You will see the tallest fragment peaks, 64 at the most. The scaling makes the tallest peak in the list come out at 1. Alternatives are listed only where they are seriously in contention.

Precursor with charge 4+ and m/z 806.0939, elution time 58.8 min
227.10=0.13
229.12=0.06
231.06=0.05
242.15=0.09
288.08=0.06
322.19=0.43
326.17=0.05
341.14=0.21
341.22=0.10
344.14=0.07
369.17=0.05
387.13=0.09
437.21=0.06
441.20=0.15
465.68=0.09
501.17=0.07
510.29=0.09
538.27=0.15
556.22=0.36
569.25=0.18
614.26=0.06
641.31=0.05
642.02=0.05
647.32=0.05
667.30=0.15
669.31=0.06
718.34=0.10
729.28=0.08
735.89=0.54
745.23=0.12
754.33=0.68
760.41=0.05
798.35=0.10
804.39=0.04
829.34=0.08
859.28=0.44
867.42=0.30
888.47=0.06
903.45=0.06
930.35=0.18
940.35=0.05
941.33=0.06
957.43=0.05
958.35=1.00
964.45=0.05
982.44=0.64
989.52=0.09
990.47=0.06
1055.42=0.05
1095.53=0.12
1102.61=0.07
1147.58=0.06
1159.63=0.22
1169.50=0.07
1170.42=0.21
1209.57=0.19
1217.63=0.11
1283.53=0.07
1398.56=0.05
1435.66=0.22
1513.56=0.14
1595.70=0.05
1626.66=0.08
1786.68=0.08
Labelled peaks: 322.19 -> y2 +FR; 437.21 -> y3 +D; 667.30 -> y5 +ET; 754.33 -> y6 +S; 867.42 -> y7 +I; 982.44 -> y8 +D; 1095.53 -> y9 +I; 1209.57 -> y10 +N; 1435.66 -> y12 +PE; 718.34 -> y12++; 1595.70 -> y13 +C(+57.02); 798.35 -> y13++; 231.06 -> b2 +DD; 745.23 -> b6; 859.28 -> b7 +N; 958.35 -> b8 +V; 1170.42 -> b10 +PD; 1283.53 -> b11 +I; 1513.56 -> b13 +DD; 1626.66 -> b14 +I; 1786.68 -> b15 +C(+57.02); 941.33 -> b8-NH3; 930.35 -> a8; 227.10 -> internal PE; 229.12 -> internal DI; 326.17 -> internal PDI; 341.14 -> internal PEN; 344.14 -> internal DID; 387.13 -> internal C(+57.02)PE; 441.20 -> internal PDID; 501.17 -> internal C(+57.02)PEN; 556.22 -> internal PDIDD; 569.25 -> internal PENID; 669.31 -> internal PDIDDI
Peptide candidates: {"DDFDHDNVPDIDDIC(+57.02)PENIDISETDFR": "99%"}
Modifications: carbamidomethylation on C15
Elemental formula: C135H197N35O55S
Matched intensity: 72%
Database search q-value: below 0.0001
Observed mass: 3220.346 Da

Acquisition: The origin of the sample is Canis lupus lupus. Experimental condition: material: periodontal ligament stem cells. The digestion used trypsin. MS used: Q Exactive.